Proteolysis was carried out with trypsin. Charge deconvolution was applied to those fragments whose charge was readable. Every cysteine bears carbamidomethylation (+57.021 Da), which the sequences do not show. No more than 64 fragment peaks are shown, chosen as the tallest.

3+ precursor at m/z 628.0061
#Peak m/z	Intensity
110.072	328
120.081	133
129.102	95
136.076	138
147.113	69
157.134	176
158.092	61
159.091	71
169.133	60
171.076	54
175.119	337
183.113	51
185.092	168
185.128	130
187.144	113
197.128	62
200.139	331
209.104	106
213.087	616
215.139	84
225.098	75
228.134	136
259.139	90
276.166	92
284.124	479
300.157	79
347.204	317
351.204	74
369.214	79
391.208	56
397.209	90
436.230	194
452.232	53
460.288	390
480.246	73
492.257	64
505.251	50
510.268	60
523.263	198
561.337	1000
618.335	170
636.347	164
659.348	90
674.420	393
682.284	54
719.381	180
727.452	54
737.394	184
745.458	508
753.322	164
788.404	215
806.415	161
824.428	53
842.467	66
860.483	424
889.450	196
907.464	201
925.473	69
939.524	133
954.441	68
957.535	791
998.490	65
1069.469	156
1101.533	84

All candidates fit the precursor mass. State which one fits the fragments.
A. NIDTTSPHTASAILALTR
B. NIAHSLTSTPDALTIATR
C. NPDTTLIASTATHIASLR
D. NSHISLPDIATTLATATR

Option B. Matched b and y ions by option: 4 for A, 16 for B, 1 for C and 4 for D.

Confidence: 99%
Annotation: 110.072 (immonium H), 157.134 (internal-IA-CO), 158.092 (y1-NH3), 175.119 (y1), 185.092 (internal-PD-CO), 185.128 (internal-IA), 187.144 (internal-LT-CO), 197.128 (internal-LT-H2O), 200.139 (a2), 209.104 (internal-AH), 213.087 (internal-PD), 215.139 (internal-LT), 225.098 (internal-HS), 228.134 (b2), 259.139 (y2-NH3), 276.166 (y2), 284.124 (internal-PDA), 300.157 (internal-DAL), 347.204 (y3), 397.209 (internal-PDAL), 436.230 (b4), 460.288 (y4), 505.251 (b5-H2O), 523.263 (b5), 561.337 (y5), 618.335 (b6-H2O), 636.347 (b6), 674.420 (y6), 719.381 (b7-H2O), 727.452 (y7-H2O), 737.394 (b7), 745.458 (y7), 806.415 (b8-H2O), 824.428 (b8), 842.467 (y8-H2O), 860.483 (y8), 907.464 (b9-H2O), 925.473 (b9), 939.524 (y9-H2O), 957.535 (y9)